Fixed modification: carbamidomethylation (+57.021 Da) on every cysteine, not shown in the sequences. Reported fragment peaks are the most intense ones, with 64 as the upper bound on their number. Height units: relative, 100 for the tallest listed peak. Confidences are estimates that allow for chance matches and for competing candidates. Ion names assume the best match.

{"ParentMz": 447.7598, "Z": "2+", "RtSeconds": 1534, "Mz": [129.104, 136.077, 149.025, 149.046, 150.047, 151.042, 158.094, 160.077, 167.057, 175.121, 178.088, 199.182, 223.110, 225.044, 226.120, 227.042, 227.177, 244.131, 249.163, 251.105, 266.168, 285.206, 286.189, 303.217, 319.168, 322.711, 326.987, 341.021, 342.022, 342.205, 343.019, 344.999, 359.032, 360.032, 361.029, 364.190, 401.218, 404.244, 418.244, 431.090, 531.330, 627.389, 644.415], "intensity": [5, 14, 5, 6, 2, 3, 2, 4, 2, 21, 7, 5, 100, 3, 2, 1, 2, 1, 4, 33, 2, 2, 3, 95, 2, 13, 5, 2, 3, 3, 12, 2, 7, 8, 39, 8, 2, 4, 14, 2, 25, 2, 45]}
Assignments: 223.110 (a2), 303.217 (y2), 644.415 (y5), 251.105 (b2), 531.330 (y4), 175.121 (y1), 136.077 (Imm-Y), 418.244 (y3), 322.711 (y5^2), 364.190 (b3), 199.182 (internal-LL-CO), 404.244 (y6^2), 342.205 (internal-LLD), 286.189 (y2-NH3), 227.177 (internal-LL), 285.206 (y2-H2O), 627.389 (y5-NH3), 266.168 (y4^2), 158.094 (y1-NH3), 401.218 (y3-NH3), 244.131 (internal-DK)
Proposed peptides:
#1 SYLLDKR | confident, 99%
Formula: C40H67N11O12 | Taxon: Homo sapiens | Order not fixed by the main ion series: none

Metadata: organism=Homo sapiens. enzyme=trypsin. Peptides were fragmented with HCD.